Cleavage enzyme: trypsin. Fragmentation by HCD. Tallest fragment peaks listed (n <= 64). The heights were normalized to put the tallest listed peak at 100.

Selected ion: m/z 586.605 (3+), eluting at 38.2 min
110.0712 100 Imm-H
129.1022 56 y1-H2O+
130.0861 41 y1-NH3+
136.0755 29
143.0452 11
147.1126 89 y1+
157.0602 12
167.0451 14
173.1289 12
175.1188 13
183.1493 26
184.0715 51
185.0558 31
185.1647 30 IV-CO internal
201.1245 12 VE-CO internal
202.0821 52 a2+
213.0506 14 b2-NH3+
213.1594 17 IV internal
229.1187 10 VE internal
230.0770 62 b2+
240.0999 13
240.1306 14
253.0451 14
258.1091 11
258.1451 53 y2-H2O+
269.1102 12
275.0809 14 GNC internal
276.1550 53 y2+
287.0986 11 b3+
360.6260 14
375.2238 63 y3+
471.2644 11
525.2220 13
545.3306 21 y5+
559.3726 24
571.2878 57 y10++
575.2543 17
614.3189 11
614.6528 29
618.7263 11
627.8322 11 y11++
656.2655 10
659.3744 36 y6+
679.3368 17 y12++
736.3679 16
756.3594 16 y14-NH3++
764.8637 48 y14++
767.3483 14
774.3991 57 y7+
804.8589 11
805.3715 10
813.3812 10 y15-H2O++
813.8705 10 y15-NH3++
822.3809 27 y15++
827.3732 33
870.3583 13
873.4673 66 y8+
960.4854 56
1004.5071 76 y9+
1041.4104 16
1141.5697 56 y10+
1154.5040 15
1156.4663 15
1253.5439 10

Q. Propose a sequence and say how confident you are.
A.
1) NDGNCIHMVDNGIVEK, very strong, 99%

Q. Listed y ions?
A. y1, y2, y3, y5, y6, y7, y8, y9, y10, y11, y12, y14 and y15.

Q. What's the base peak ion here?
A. m/z 110.0712 is Imm-H: the immonium ion of histidine.